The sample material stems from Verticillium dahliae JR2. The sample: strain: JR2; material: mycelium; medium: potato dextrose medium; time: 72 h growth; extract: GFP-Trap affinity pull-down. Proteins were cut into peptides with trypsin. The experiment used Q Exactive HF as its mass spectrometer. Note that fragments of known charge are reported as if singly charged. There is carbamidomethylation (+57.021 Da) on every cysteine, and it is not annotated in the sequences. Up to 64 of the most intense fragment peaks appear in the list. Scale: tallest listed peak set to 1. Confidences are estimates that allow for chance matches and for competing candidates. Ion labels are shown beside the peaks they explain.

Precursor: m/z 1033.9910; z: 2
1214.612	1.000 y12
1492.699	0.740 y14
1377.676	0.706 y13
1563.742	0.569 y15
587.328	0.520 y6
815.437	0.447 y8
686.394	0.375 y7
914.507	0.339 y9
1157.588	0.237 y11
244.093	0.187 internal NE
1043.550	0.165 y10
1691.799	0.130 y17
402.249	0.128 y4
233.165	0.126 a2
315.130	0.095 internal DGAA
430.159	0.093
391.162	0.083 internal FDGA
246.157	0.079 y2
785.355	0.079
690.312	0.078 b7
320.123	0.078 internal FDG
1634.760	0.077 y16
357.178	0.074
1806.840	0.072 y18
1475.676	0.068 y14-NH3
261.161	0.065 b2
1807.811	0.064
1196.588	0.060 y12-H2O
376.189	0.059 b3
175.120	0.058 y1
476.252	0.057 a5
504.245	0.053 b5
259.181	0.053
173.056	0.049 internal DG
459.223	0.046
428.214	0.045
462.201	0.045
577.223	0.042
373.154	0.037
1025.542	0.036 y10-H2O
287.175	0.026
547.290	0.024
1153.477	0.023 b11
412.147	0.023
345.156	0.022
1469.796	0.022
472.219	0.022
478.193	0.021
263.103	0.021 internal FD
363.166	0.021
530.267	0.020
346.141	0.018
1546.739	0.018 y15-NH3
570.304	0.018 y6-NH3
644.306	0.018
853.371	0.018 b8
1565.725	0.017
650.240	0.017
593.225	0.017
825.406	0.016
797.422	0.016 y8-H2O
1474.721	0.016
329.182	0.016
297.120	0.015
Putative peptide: LFDGAADYGNEVEVGQGVAR
Reliability: confident, 99%
Mods: none
Chemical formula: C89H135N25O32
Calculated mass: 2065.9705 Da
Intensity explained: 88%
Bond coverage: 16 of 19
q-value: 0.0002
Protein: NADP-dependent oxidoreductase domain-containing protein (BJF96_g1088, A0A2J8CTC6)
Taxon: Verticillium dahliae
Stretches of unproven order: L1-F2, G15-Q16, G17-V18